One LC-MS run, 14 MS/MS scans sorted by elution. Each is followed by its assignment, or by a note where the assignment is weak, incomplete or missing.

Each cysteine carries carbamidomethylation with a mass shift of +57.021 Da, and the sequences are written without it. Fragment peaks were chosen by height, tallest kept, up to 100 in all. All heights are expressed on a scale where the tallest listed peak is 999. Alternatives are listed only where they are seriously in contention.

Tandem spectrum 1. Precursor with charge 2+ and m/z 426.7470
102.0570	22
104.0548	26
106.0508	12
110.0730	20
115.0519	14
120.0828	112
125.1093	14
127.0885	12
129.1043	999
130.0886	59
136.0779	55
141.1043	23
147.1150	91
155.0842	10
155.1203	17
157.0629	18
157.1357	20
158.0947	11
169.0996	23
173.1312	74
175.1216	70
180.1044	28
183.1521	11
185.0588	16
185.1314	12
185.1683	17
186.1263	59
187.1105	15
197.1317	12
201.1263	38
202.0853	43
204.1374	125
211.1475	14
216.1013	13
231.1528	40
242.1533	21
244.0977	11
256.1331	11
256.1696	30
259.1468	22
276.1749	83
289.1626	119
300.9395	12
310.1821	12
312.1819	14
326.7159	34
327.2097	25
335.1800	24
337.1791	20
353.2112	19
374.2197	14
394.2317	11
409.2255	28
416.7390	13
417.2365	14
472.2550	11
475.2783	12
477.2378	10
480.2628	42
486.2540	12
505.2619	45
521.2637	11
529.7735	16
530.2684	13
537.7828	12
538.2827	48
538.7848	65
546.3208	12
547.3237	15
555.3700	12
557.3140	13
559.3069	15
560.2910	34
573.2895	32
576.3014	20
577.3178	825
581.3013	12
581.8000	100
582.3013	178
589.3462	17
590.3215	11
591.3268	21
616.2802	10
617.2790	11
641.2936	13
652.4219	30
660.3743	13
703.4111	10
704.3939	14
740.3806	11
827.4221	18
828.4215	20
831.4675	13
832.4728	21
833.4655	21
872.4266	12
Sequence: FKPASFR (strong, 85%)
Chemical formula: C41H61N11O9; Bond coverage: 5 of 6; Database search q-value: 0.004; Species: Brochothrix thermosphacta; Stretches of unproven order: S5-F6
Matched peaks:
imm(F)	120.0828
y1-NH3	158.0947
y1	175.1216
internal-PAS	256.1331
b2-NH3	259.1468
b2	276.1749
y5++	289.1626
y6++	353.2112
y3	409.2255
y4	480.2628
y5-H2O	559.3069
y5-NH3	560.2910
y5	577.3178
Likely co-fragmented peptide: VKGSANFAMQAR, charge 3, m/z 427.23; its peaks: y3 374.2197, y4 505.2619, b6 557.3140, y5 576.3014

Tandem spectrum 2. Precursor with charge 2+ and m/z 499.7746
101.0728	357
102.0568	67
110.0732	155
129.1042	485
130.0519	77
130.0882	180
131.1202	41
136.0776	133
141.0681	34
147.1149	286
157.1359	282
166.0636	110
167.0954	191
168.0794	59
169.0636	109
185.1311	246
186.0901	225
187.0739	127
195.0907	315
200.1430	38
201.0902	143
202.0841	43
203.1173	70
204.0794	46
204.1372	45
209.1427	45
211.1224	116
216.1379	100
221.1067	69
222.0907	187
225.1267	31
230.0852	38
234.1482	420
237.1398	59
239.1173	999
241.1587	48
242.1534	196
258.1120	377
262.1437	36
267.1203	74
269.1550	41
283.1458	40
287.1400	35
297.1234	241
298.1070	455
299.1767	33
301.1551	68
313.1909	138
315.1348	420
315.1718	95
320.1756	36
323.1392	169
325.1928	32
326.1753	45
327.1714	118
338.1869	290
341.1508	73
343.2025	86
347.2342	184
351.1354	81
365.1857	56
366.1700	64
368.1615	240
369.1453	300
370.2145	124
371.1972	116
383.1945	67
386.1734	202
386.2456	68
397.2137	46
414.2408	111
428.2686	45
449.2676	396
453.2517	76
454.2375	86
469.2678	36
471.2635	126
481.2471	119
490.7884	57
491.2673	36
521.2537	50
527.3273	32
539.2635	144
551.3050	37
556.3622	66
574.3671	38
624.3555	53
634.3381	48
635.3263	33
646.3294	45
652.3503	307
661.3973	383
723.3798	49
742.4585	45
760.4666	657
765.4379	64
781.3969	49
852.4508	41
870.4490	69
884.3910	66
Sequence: HTEIKNEK (weak, 40%)
Matched peaks:
imm(E)	102.0568
imm(H)	110.0732
y1-H2O	129.1042
y1-NH3	130.0882
y1	147.1149
a2	211.1224
b2-H2O	221.1067
b2	239.1173
b3	368.1615
a4	453.2517
b4	481.2471
Likely co-fragmented peptide: THVSNILSK, charge 2, m/z 499.79; its peaks: y2 234.1482, b3 338.1869, y3 347.2342, b5 539.2635, y5 574.3671, b6 652.3503, y6 661.3973, y7 760.4666, b7 765.4379

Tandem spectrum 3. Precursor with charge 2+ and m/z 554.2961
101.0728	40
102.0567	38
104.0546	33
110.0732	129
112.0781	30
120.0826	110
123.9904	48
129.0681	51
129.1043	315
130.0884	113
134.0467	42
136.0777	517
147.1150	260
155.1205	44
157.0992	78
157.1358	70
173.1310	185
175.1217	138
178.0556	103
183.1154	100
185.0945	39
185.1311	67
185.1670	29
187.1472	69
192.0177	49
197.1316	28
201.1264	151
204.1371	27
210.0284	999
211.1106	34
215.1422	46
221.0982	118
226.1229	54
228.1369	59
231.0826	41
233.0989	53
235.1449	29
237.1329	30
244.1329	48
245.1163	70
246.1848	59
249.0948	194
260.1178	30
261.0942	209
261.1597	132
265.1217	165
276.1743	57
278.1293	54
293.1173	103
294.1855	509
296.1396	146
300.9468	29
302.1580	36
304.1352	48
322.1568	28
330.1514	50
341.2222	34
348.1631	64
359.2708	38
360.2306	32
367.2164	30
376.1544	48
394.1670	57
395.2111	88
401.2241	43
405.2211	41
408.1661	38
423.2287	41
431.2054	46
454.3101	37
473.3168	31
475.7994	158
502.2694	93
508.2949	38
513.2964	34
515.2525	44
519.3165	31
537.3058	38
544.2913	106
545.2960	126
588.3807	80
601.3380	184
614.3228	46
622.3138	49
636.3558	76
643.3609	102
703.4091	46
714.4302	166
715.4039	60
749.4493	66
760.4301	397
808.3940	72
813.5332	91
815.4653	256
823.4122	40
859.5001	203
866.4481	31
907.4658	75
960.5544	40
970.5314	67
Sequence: not identified

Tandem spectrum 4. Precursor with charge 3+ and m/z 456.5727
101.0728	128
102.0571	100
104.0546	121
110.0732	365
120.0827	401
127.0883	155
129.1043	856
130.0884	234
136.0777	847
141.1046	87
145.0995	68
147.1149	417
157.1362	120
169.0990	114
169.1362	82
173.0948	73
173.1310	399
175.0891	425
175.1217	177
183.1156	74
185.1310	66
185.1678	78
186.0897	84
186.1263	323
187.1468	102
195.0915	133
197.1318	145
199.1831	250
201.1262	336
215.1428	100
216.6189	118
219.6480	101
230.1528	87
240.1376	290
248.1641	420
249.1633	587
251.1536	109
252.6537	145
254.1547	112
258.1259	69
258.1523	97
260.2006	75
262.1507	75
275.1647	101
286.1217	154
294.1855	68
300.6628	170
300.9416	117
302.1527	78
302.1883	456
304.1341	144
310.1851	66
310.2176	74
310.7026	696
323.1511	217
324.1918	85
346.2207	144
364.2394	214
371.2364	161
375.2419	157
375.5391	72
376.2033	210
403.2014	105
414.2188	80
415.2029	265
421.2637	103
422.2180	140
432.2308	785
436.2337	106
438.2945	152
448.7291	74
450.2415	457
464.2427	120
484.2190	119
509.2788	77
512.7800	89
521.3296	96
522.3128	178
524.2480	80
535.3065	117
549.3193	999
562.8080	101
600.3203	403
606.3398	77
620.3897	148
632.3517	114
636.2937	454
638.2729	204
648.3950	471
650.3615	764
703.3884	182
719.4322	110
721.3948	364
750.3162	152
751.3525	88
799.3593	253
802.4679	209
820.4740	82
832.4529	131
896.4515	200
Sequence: not identified

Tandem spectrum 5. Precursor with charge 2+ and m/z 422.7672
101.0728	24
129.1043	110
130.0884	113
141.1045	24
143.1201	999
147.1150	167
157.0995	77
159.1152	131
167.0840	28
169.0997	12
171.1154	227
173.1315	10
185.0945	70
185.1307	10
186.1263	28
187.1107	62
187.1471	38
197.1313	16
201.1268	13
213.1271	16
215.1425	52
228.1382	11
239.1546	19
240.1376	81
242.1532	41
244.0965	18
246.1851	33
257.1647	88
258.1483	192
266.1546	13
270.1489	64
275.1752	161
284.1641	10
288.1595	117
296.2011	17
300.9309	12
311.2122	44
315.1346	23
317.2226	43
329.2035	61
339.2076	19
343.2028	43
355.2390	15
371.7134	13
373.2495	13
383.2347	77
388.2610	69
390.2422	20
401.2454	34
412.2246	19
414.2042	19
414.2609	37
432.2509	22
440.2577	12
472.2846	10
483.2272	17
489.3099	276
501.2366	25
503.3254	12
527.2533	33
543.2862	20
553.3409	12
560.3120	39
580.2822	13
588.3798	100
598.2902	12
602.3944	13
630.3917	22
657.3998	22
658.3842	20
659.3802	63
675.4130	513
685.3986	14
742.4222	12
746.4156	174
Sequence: ELVIAATK (weak, 50%) or IETLLQK (very weak, 5%)
Matched peaks for the first candidate:
y1-NH3	130.0884
y1	147.1150
y4-NH3++	187.1107
a2	215.1425
y4	390.2422
y5	503.3254
y6	602.3944

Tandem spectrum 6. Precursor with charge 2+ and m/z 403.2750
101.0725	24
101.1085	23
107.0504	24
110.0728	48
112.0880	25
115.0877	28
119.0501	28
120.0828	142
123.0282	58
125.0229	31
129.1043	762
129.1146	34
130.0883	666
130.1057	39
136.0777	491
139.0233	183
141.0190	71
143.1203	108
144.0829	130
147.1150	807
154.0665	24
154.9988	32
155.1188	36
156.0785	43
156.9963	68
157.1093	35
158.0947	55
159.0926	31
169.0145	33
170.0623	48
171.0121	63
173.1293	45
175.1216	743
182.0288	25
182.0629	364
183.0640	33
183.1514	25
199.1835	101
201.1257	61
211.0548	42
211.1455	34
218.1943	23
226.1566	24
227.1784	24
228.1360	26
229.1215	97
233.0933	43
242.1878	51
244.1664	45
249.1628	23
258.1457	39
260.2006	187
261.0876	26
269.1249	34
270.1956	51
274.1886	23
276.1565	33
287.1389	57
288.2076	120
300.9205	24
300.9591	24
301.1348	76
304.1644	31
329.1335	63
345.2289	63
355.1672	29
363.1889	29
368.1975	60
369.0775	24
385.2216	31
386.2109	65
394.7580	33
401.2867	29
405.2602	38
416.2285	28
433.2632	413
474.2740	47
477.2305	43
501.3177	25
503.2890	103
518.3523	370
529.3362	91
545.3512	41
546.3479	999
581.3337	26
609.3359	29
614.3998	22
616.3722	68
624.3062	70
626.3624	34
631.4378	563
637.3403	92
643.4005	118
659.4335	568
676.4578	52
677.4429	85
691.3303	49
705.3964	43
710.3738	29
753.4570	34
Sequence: no peptide assigned

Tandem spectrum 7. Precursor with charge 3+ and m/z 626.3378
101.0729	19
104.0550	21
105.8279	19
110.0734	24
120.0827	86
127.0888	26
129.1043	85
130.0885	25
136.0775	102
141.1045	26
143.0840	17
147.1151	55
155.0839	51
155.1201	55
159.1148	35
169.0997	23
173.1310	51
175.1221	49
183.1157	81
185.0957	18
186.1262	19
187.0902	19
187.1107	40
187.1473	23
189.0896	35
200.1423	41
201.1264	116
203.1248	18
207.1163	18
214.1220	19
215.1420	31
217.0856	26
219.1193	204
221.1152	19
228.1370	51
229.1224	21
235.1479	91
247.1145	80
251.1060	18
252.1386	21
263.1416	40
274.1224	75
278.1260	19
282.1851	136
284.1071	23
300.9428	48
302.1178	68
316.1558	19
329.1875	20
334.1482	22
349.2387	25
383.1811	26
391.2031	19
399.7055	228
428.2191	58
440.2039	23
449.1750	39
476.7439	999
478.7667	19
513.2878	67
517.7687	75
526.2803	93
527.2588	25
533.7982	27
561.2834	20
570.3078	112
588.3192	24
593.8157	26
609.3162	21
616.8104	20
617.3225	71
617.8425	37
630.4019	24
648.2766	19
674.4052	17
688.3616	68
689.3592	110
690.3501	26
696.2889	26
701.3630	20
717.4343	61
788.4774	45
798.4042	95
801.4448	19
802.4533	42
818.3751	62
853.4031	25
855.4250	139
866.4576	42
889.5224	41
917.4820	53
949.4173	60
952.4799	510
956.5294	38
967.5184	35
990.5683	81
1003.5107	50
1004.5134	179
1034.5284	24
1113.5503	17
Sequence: no confident match

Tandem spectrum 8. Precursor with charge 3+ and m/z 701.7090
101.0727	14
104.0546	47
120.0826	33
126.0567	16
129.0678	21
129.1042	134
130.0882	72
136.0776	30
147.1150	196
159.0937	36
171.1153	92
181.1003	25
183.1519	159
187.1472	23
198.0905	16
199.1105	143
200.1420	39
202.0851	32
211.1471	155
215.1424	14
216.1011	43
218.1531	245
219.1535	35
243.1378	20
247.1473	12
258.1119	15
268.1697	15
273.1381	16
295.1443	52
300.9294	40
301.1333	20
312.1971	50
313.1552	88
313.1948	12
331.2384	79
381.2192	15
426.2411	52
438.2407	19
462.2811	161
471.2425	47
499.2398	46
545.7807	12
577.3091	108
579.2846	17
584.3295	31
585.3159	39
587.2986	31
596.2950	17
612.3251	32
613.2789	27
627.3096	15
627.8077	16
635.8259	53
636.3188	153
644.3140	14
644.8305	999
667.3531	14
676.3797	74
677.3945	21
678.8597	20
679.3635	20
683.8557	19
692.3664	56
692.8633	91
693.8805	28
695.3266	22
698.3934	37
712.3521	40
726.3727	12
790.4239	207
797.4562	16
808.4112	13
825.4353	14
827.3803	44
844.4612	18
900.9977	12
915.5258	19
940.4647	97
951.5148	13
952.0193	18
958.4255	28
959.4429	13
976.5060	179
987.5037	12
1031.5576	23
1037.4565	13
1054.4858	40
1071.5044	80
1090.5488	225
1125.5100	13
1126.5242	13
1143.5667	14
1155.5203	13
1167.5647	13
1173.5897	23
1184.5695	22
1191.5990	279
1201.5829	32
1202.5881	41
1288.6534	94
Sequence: SNTINQLKEDYVLFGYAK (strong, 90%)
Chemical formula: C96H147N23O30; Bond coverage: 11 of 17; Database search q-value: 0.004; Species: Brochothrix thermosphacta; Stretches of unproven order: S1-N2, N5-D10
Matched peaks:
imm(Q)	101.0727
imm(F)	120.0826
y1-H2O	129.1042
y1-NH3	130.0882
imm(Y)	136.0776
y1	147.1150
y2-H2O	200.1420
b2	202.0851
y2	218.1531
y3	381.2192
y4	438.2407
y5	585.3159
b11-H2O++	644.8305
y6	698.3934
y7	797.4562
y14++	844.4612
y15++	900.9977
y16++	951.5148
y16++ isotope	952.0193
b10	1143.5667
Likely co-fragmented peptide: IPTNWNVDMLAK, charge 2, m/z 701.38; its peaks: b2 211.1471, b3 312.1971, y3 331.2384, b4 426.2411, y4 462.2811, y5 577.3091, b5 612.3251, y6 676.3797, y7 790.4239, b7 825.4353, b8 940.4647, y8 976.5060, b9 1071.5044, y9 1090.5488, y10 1191.5990, y11 1288.6534

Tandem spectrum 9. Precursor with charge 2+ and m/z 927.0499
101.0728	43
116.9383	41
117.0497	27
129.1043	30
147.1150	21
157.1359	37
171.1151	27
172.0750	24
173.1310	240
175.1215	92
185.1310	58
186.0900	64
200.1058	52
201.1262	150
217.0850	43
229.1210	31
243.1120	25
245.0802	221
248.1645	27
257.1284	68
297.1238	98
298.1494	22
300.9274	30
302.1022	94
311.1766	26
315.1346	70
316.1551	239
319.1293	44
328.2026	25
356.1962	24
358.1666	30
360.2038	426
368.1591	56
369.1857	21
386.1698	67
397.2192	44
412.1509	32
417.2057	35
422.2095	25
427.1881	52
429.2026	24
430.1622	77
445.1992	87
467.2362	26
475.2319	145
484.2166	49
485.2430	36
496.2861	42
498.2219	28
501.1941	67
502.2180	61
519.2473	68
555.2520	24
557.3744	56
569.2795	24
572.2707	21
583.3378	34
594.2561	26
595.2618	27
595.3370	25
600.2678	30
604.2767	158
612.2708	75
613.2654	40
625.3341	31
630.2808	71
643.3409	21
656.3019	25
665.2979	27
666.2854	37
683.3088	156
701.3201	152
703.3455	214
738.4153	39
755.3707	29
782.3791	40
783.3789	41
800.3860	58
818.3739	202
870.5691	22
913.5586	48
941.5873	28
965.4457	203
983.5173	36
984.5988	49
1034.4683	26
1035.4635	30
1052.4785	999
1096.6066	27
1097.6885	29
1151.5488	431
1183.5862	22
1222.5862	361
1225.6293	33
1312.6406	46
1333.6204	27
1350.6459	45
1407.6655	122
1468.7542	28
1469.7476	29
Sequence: not identified

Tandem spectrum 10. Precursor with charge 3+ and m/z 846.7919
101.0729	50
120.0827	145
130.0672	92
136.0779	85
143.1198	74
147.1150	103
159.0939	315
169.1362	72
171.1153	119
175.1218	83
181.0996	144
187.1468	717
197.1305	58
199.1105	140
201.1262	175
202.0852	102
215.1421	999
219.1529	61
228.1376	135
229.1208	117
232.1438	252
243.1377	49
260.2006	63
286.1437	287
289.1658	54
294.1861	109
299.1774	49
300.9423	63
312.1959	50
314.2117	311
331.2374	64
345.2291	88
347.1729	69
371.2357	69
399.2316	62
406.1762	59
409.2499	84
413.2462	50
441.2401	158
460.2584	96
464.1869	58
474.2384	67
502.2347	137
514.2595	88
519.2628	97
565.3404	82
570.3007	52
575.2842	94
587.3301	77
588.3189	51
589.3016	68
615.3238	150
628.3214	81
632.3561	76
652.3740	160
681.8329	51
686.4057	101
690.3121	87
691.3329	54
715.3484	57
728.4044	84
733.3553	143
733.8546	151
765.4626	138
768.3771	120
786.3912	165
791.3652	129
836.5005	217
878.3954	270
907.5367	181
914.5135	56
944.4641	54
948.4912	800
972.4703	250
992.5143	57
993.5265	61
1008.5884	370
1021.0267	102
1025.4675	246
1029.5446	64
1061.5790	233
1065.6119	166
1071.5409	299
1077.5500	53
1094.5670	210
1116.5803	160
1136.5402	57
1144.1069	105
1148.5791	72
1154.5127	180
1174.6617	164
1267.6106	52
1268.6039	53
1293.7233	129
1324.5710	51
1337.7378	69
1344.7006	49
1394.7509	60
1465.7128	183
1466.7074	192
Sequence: none found

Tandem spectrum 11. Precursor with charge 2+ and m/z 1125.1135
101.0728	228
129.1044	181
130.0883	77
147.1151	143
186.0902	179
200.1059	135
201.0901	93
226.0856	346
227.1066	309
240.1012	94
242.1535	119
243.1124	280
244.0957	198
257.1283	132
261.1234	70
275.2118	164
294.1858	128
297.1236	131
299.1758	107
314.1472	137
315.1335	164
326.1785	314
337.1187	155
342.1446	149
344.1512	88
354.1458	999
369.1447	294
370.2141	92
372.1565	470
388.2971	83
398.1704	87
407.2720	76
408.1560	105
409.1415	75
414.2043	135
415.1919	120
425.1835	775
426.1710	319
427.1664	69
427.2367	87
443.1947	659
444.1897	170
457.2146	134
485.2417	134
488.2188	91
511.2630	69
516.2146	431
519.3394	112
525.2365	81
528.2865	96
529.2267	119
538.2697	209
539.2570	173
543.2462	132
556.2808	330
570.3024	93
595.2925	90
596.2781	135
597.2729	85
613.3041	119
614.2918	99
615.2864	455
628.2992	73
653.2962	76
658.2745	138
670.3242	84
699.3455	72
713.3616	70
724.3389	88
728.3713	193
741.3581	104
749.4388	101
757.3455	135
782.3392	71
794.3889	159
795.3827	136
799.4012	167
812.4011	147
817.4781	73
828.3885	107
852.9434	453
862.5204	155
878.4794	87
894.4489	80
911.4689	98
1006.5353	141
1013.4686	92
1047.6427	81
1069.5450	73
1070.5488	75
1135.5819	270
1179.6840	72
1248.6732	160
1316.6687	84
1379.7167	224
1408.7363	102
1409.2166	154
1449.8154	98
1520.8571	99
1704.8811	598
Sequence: unassigned

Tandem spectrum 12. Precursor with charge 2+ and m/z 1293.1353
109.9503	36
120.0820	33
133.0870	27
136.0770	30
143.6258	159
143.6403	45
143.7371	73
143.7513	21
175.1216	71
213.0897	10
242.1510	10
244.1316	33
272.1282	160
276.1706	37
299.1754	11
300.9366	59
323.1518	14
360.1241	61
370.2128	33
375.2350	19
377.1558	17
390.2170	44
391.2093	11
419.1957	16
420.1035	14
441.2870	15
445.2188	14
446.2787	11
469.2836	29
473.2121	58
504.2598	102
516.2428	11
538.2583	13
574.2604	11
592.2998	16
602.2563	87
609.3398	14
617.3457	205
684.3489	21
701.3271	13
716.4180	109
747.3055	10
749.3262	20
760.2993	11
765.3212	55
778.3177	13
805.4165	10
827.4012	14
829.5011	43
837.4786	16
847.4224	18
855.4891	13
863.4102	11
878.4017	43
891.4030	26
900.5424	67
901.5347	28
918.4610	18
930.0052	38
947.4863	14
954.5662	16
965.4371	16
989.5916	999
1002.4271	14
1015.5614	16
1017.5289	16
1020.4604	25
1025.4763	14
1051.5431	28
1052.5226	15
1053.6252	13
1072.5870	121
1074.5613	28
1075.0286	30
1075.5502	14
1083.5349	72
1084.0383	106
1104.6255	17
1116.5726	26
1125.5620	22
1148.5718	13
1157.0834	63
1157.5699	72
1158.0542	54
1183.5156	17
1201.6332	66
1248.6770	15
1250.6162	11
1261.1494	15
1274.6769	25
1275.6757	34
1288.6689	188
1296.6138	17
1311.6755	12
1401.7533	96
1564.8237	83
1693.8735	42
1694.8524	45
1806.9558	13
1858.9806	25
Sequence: unidentified

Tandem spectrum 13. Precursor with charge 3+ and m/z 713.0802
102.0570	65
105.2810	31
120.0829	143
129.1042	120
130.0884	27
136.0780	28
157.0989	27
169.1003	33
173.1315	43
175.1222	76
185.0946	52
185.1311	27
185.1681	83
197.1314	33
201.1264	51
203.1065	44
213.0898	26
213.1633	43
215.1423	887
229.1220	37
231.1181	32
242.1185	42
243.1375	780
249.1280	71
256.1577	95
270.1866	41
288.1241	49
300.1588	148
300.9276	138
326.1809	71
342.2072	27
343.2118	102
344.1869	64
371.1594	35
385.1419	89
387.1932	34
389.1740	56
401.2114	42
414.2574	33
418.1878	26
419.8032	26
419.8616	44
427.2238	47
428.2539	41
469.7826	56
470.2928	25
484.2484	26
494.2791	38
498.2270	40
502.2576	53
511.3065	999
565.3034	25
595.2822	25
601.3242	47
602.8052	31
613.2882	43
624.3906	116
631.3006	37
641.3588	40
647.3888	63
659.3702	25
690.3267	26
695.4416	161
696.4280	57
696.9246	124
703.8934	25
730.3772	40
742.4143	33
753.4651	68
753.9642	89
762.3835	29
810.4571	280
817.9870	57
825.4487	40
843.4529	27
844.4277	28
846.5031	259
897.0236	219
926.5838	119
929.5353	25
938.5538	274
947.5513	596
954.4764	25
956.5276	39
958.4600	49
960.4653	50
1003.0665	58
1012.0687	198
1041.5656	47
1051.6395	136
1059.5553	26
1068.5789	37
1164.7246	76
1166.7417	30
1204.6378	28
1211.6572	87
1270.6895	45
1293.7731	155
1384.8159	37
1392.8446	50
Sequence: not identified

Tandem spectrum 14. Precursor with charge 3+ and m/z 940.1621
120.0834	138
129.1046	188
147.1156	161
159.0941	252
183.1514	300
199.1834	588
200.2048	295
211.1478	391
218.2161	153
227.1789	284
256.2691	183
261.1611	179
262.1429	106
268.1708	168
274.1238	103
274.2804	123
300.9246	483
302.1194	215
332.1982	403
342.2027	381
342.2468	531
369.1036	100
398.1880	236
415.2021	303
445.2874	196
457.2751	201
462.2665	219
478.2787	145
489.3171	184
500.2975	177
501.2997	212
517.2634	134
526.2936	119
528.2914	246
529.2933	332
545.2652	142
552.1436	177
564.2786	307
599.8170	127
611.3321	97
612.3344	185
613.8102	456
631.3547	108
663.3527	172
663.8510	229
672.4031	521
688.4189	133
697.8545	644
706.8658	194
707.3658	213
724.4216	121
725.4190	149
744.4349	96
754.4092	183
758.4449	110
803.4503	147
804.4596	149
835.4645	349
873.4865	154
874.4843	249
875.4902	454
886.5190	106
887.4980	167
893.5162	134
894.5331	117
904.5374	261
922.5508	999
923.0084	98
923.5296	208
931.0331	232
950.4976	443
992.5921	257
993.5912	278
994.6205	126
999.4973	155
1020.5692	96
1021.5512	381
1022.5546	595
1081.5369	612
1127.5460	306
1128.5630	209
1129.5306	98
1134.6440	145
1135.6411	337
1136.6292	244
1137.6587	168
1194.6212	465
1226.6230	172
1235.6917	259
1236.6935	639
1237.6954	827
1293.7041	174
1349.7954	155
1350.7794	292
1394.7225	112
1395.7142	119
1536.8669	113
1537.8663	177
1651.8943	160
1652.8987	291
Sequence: DMFQNHILQVVSLVLMDYPLSLDK (strong, 90%)
Chemical formula: C128H204N30O37S2; Bond coverage: 14 of 23; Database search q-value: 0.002; Species: Brochothrix thermosphacta; Stretches of unproven order: D1-L8, P19-L20, S21-L22
Matched peaks:
imm(F)	120.0834
y1-H2O	129.1046
y1	147.1156
y2	262.1429
y4	462.2665
b9++	564.2786
b10++	613.8102
b11++	663.3527
b11++ isotope	663.8510
y6	672.4031
b12-H2O++	697.8545
b12++	706.8658
b12++ isotope	707.3658
b13-H2O++	754.4092
y7	835.4645
y8	950.4976
b8	999.4973
y9	1081.5369
b9	1127.5460
y10	1194.6212
b10	1226.6230
y11	1293.7041
b12-H2O	1394.7225
b12-NH3	1395.7142

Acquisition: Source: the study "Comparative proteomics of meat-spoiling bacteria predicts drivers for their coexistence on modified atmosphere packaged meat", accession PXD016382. Sample conditions: material: bacterial cells; medium: meat simulation medium; time: exponential growth phase. Protease used: trypsin. Fragmentation: HCD; instrument: Q Exactive HF-X.